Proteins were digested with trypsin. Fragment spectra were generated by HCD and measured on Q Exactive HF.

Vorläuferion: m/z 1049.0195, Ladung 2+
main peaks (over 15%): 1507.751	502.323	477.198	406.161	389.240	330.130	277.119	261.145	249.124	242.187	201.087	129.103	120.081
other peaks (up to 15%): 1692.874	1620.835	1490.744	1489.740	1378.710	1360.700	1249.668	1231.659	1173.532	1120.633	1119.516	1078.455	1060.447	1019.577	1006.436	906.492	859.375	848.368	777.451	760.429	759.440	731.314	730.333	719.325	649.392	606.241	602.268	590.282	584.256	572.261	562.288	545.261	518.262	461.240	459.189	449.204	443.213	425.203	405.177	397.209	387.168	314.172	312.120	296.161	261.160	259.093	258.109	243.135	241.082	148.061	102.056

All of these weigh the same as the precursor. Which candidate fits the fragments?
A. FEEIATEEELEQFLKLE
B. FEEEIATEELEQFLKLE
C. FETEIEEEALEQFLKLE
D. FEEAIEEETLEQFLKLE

D, namely FEEAIEEETLEQFLKLE. Series b and y, matched ions: 13 for A, 13 for B, 10 for C and 20 for D.

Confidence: near certain
Fragment annotation:
  148.06 y1 +E
  261.15 y2 +L
  389.24 y3 +K
  502.32 y4 +L
  649.39 y5 +F
  777.45 y6 +Q
  906.49 y7 +E
  1019.58 y8 +L
  1120.63 y9 +T
  1249.67 y10 +E
  1378.71 y11 +E
  1507.75 y12 +E
  1620.84 y13 +I
  277.12 b2 +FE
  406.16 b3 +E
  477.20 b4 +A
  590.28 b5 +I
  719.33 b6 +E
  848.37 b7 +E
  1078.46 b9 +ET
  243.14 y2-H2O
  759.44 y6-H2O
  760.43 y6-NH3
  1231.66 y10-H2O
  1360.70 y11-H2O
  1489.74 y12-H2O
  459.19 b4-H2O
  1060.45 b9-H2O
  1173.53 b10-H2O
  249.12 a2
  449.20 a4
  562.29 a5
  201.09 EA internal
  241.08 EE-H2O internal
  242.19 LK internal
  258.11 EQ internal
  259.09 EE internal
  261.16 FL internal
  296.16 EAI-H2O internal
  312.12 EEA-H2O internal
  314.17 EAI internal
  330.13 EEA internal
  387.17 EQF-H2O internal
  405.18 EQF internal
  443.21 EEAI internal
  518.26 LEQF internal
  102.06 imm(E)
  120.08 imm(F)
  1490.74 y12-H2O iso1